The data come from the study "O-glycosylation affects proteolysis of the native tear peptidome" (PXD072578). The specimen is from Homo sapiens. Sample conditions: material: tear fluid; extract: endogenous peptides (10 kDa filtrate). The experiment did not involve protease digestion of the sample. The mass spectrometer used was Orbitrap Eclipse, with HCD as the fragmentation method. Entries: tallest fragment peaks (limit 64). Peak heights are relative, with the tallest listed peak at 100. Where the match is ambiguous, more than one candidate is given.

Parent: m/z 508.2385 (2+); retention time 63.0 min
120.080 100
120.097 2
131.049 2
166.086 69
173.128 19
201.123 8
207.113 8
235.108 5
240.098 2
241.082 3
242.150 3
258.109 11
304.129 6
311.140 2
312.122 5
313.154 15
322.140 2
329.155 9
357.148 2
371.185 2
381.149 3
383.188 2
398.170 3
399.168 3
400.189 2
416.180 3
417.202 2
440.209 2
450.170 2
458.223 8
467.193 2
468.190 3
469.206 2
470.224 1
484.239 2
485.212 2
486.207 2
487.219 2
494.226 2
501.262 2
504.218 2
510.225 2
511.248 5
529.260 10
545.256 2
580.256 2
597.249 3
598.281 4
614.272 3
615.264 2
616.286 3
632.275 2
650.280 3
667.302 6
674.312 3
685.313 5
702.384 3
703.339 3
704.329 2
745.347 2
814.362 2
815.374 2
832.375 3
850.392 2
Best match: SLQEASSFF
Conf.: 99%
Next best: nothing close
Modifications: none
Mass error: -3.3 ppm
Share of listed intensity explained: 75%
Bond coverage: 6 of 8
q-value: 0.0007
Protein's organism: Homo sapiens
Neutral mass: 1014.462 Da
Stretches of unproven order: S1-L2, Q3-E4
Annotated peaks:
166.086,y_1+
313.154,y_2+
400.189,y_3+
487.219,y_4+
201.123,b_2+
458.223,b_4+
529.260,b_5+
850.392,b_8+
469.206,y_4-H2O+
440.209,b_4-H2O+
511.248,b_5-H2O+
598.281,b_6-H2O+
685.313,b_7-H2O+
832.375,b_8-H2O+
173.128,a_2+
501.262,a_5+
207.113,int SF-CO
235.108,int SF
240.098,int QE-H2O
242.150,int LQ
258.109,int QE
304.129,int SSF-H2O
322.140,int SSF
416.180,int QEAS
120.080,imm(F)